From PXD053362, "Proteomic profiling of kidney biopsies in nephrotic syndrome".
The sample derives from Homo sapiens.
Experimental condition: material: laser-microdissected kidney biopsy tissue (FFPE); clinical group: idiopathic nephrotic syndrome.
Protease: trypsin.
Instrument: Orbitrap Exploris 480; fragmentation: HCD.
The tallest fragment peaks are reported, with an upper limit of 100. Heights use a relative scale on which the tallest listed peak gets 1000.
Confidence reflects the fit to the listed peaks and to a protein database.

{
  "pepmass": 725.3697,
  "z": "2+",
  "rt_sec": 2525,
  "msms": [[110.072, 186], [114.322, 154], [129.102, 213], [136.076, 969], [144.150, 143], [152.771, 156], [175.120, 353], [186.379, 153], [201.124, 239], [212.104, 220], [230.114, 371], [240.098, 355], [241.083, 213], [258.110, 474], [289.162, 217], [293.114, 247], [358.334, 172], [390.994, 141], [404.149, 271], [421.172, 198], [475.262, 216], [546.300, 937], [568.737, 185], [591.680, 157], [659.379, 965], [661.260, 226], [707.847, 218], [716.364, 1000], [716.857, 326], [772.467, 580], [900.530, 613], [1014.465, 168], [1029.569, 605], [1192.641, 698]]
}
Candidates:
1. QEYEQLIAK[+58.0055]NR 75%
Precursor neutral mass: 1448.725 Da
What each peak is: 136.076: immonium Y, 175.120: y1, 230.114: a2, 240.098: b2-H2O, 241.083: b2-NH3, 258.110: b2, 289.162: y2, 293.114: int EY, 404.149: b3-NH3, 421.172: b3, 475.262: y3, 546.300: y4, 659.379: y5, 716.364: prec-H2O++, 716.857: prec-NH3++, 772.467: y6, 900.530: y7, 1029.569: y8, 1192.641: y9